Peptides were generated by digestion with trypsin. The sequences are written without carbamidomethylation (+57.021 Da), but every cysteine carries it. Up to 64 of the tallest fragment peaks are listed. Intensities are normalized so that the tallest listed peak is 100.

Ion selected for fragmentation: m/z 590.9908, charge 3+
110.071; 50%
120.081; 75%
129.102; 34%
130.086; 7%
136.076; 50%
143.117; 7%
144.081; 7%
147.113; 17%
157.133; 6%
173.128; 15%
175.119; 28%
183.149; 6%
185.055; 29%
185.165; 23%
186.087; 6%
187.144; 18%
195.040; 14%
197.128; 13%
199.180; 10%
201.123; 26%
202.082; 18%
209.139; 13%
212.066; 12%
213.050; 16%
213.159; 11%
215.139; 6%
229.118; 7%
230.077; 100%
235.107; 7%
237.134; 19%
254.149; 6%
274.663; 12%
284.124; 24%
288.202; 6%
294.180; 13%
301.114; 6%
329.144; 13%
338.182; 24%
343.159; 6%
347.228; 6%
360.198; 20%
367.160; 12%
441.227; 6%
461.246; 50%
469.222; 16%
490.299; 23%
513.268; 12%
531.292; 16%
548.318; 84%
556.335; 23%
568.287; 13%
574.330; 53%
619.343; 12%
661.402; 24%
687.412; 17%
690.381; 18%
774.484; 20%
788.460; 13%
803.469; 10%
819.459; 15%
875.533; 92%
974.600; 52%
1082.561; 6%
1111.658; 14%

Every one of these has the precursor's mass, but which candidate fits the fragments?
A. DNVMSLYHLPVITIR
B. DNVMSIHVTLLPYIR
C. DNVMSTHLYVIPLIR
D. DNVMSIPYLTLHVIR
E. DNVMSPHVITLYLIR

The answer is B, DNVMSIHVTLLPYIR.

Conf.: 99%
Explained peaks:
Imm-H 110.071
Imm-Y 136.076
internal SI-CO 173.128
y1 175.119
internal TL-CO 187.144
internal TL-H2O 197.128
internal SI 201.123
a2 202.082
internal HV-CO 209.139
b2-H2O 212.066
b2-NH3 213.050
internal TL 215.139
b2 230.077
internal HV 237.134
y4 2+ 274.663
y2 288.202
b3 329.144
internal SIH 338.182
internal MSIH 469.222
y4-NH3 531.292
y4 548.318
y9 2+ 556.335
y5 661.402
y6 774.484
y14-H2O 2+ 819.459
y7 875.533
y8 974.600
y9 1111.658